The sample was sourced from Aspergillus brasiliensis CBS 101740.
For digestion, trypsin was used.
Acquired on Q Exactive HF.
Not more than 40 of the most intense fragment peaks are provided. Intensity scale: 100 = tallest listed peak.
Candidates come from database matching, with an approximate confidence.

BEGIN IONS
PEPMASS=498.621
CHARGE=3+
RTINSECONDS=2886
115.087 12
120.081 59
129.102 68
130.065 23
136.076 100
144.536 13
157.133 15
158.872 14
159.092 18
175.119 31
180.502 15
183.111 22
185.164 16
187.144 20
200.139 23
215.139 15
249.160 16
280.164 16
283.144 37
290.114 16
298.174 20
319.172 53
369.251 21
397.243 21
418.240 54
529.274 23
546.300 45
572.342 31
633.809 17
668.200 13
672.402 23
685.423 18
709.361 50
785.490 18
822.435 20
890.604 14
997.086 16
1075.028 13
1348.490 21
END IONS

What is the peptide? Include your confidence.
FKPSLVIYQVGSR
Estimated confidence: very high, 98%
Other possibilities: nothing close

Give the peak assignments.
175.119 = y1; 319.172 = y3; 418.240 = y4; 546.300 = y5; 709.361 = y6; 672.402 = b6; 785.490 = b7; 529.274 = y5-NH3; 280.164 = int. PSL-H2O; 298.174 = int. PSL; 397.243 = int. PSLV; 120.081 = imm(F); 136.076 = imm(Y)